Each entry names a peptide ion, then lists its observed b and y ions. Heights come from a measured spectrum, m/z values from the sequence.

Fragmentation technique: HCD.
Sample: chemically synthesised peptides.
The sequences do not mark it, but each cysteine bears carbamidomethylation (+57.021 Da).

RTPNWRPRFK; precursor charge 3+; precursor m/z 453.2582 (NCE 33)
moz:147.1128 | h:100 | assignment:y1; moz:258.1561 | h:30 | assignment:b2
moz:294.1812 | h:9 | assignment:y2; moz:352.2217 | h:16 | assignment:y5^2
moz:406.2197 | h:14 | assignment:b6^2; moz:469.2518 | h:48 | assignment:b4
moz:547.3351 | h:76 | assignment:y4; moz:550.8093 | h:38 | assignment:y8^2
moz:601.3331 | h:25 | assignment:y9^2; moz:606.3309 | h:24 | assignment:b9^2
moz:655.3311 | h:16 | assignment:b5; moz:703.4362 | h:41 | assignment:y5

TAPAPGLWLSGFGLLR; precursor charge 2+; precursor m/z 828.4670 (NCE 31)
moz:173.0921 | h:8 | assignment:b2; moz:175.1190 | h:5 | assignment:y1
moz:270.1448 | h:13 | assignment:b3; moz:341.1819 | h:9 | assignment:b4
moz:458.3085 | h:3 | assignment:y4; moz:605.3770 | h:2 | assignment:y5
moz:608.3402 | h:3 | assignment:b7; moz:658.3797 | h:100 | assignment:y12^2
moz:662.3984 | h:11 | assignment:y6; moz:693.8983 | h:9 | assignment:y13^2
moz:742.4246 | h:45 | assignment:y14^2; moz:749.4304 | h:32 | assignment:y7
moz:777.9432 | h:3 | assignment:y15^2; moz:862.5145 | h:25 | assignment:y8
moz:1048.5939 | h:31 | assignment:y9; moz:1161.6779 | h:6 | assignment:y10
moz:1218.6993 | h:9 | assignment:y11; moz:1315.7521 | h:51 | assignment:y12
moz:1386.7892 | h:6 | assignment:y13; moz:1483.8420 | h:8 | assignment:y14

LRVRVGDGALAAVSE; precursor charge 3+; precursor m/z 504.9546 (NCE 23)
moz:148.0604 | h:14 | assignment:y1; moz:235.0925 | h:40 | assignment:y2
moz:334.1609 | h:2 | assignment:y3; moz:398.7430 | h:5 | assignment:b7^2
moz:405.1980 | h:1 | assignment:y4; moz:427.2538 | h:1 | assignment:b8^2
moz:462.7723 | h:1 | assignment:b9^2; moz:519.3143 | h:1 | assignment:b10^2
moz:554.8329 | h:7 | assignment:b11^2; moz:590.3515 | h:45 | assignment:b12^2
moz:639.8857 | h:100 | assignment:b13^2; moz:683.4017 | h:24 | assignment:b14^2
moz:796.4788 | h:1 | assignment:b7

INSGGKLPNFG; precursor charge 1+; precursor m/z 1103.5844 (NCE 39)
moz:228.1343 | h:100 | assignment:b2; moz:315.1663 | h:49 | assignment:b3
moz:337.1506 | h:18 | assignment:y3; moz:429.2092 | h:26 | assignment:b5
moz:434.2034 | h:34 | assignment:y4; moz:557.3042 | h:40 | assignment:b6
moz:670.3882 | h:62 | assignment:b7

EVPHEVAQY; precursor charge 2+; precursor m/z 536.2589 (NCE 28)
moz:182.0812 | h:100 | assignment:y1; moz:229.1183 | h:21 | assignment:b2
moz:310.1397 | h:14 | assignment:y2; moz:381.6927 | h:4 | assignment:b7^2
moz:445.7220 | h:7 | assignment:b8^2; moz:463.2299 | h:31 | assignment:b4
moz:592.2725 | h:16 | assignment:b5; moz:691.3409 | h:31 | assignment:b6
moz:746.3468 | h:3 | assignment:y6; moz:762.3781 | h:65 | assignment:b7
moz:843.3995 | h:53 | assignment:y7; moz:890.4366 | h:52 | assignment:b8

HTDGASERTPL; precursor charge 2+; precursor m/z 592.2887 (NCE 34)
moz:229.1547 | h:27 | assignment:y2; moz:239.1139 | h:82 | assignment:b2
moz:330.2024 | h:4 | assignment:y3; moz:354.1408 | h:11 | assignment:b3
moz:427.6912 | h:5 | assignment:b8^2; moz:478.2150 | h:7 | assignment:b9^2
moz:482.1994 | h:5 | assignment:b5; moz:486.3035 | h:11 | assignment:y4
moz:526.7414 | h:13 | assignment:b10^2; moz:615.3461 | h:6 | assignment:y5
moz:702.3781 | h:13 | assignment:y6; moz:773.4152 | h:5 | assignment:y7
moz:830.4366 | h:73 | assignment:y8; moz:945.4636 | h:99 | assignment:y9
moz:955.4228 | h:3 | assignment:b9; moz:1046.5112 | h:100 | assignment:y10

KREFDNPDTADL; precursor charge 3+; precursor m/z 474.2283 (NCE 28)
moz:132.1019 | h:52 | assignment:y1; moz:247.1288 | h:34 | assignment:y2
moz:285.2033 | h:1 | assignment:b2; moz:318.1660 | h:1 | assignment:y3
moz:338.6743 | h:1 | assignment:b5^2; moz:395.6957 | h:3 | assignment:b6^2
moz:414.2459 | h:1 | assignment:b3; moz:444.2221 | h:4 | assignment:b7^2
moz:501.7356 | h:34 | assignment:b8^2; moz:534.2406 | h:2 | assignment:y5
moz:552.2595 | h:29 | assignment:b9^2; moz:587.7780 | h:30 | assignment:b10^2
moz:631.2933 | h:1 | assignment:y6; moz:645.2914 | h:100 | assignment:b11^2
moz:676.3413 | h:9 | assignment:b5; moz:790.3842 | h:15 | assignment:b6
moz:1002.4639 | h:3 | assignment:b8

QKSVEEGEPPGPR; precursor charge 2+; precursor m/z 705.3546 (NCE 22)
moz:257.1608 | h:15 | assignment:b2; moz:344.1928 | h:10 | assignment:b3
moz:426.2459 | h:9 | assignment:y4; moz:523.2987 | h:100 | assignment:y5
moz:572.3038 | h:8 | assignment:b5; moz:641.3253 | h:11 | assignment:y12^2
moz:701.3464 | h:8 | assignment:b6; moz:709.3628 | h:24 | assignment:y7
moz:838.4053 | h:23 | assignment:y8; moz:887.4105 | h:49 | assignment:b8
moz:967.4479 | h:39 | assignment:y9; moz:1066.5164 | h:17 | assignment:y10
moz:1153.5483 | h:79 | assignment:y11

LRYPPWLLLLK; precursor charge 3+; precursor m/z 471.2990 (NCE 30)
moz:147.1128 | h:19 | assignment:y1; moz:217.1315 | h:6 | assignment:b3^2
moz:243.6861 | h:4 | assignment:y4^2; moz:260.1969 | h:40 | assignment:y2
moz:265.6579 | h:38 | assignment:b4^2; moz:270.1924 | h:15 | assignment:b2
moz:300.2282 | h:2 | assignment:y5^2; moz:314.1843 | h:13 | assignment:b5^2
moz:373.2809 | h:37 | assignment:y3; moz:407.2239 | h:11 | assignment:b6^2
moz:433.2558 | h:100 | assignment:b3; moz:463.7660 | h:4 | assignment:b7^2
moz:486.3650 | h:56 | assignment:y4; moz:520.3080 | h:2 | assignment:b8^2
moz:530.3085 | h:13 | assignment:b4; moz:599.4490 | h:55 | assignment:y5
moz:627.3613 | h:2 | assignment:b5; moz:785.5284 | h:13 | assignment:y6
moz:813.4406 | h:50 | assignment:b6; moz:882.5811 | h:8 | assignment:y7
moz:926.5247 | h:13 | assignment:b7; moz:1039.6088 | h:1 | assignment:b8

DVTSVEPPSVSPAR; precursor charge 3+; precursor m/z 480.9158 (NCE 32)
moz:172.1080 | h:18 | assignment:y3^2; moz:175.1190 | h:23 | assignment:y1
moz:215.1026 | h:27 | assignment:b2; moz:215.6241 | h:7 | assignment:y4^2
moz:246.1561 | h:6 | assignment:y2; moz:316.1503 | h:11 | assignment:b3
moz:343.2088 | h:55 | assignment:y3; moz:357.2007 | h:29 | assignment:y7^2
moz:405.7271 | h:100 | assignment:y8^2; moz:430.2408 | h:98 | assignment:y4
moz:502.2508 | h:8 | assignment:b5; moz:529.3093 | h:37 | assignment:y5
moz:616.3413 | h:53 | assignment:y6; moz:631.2933 | h:27 | assignment:b6
moz:713.3940 | h:58 | assignment:y7; moz:728.3461 | h:4 | assignment:b7
moz:810.4468 | h:44 | assignment:y8; moz:912.4309 | h:5 | assignment:b9
moz:939.4894 | h:7 | assignment:y9

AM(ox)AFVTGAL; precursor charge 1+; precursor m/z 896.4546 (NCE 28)
moz:132.1019 | h:1 | assignment:y1; moz:203.1390 | h:3 | assignment:y2
moz:219.0798 | h:41 | assignment:b2; moz:260.1605 | h:3 | assignment:y3
moz:290.1169 | h:91 | assignment:b3; moz:361.2082 | h:16 | assignment:y4
moz:437.1853 | h:100 | assignment:b4; moz:460.2766 | h:17 | assignment:y5
moz:536.2537 | h:60 | assignment:b5; moz:607.3450 | h:6 | assignment:y6
moz:637.3014 | h:26 | assignment:b6; moz:678.3821 | h:4 | assignment:y7
moz:694.3229 | h:19 | assignment:b7; moz:765.3600 | h:30 | assignment:b8
moz:825.4175 | h:1 | assignment:y8

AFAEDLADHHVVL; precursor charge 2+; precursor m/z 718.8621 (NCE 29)
moz:132.1019 | h:12 | assignment:y1; moz:219.1128 | h:39 | assignment:b2
moz:231.1703 | h:11 | assignment:y2; moz:290.1499 | h:14 | assignment:b3
moz:419.1925 | h:5 | assignment:b4; moz:534.2195 | h:6 | assignment:b5
moz:554.2463 | h:31 | assignment:b10^2; moz:574.2908 | h:7 | assignment:y10^2
moz:603.7805 | h:28 | assignment:b11^2; moz:609.8093 | h:14 | assignment:y11^2
moz:653.3148 | h:28 | assignment:b12^2; moz:683.3435 | h:7 | assignment:y12^2
moz:719.3835 | h:100 | assignment:y6; moz:790.4206 | h:7 | assignment:y7
moz:903.5047 | h:10 | assignment:y8; moz:1018.5316 | h:10 | assignment:y9
moz:1107.4854 | h:15 | assignment:b10; moz:1147.5742 | h:9 | assignment:y10
moz:1206.5538 | h:7 | assignment:b11; moz:1218.6113 | h:19 | assignment:y11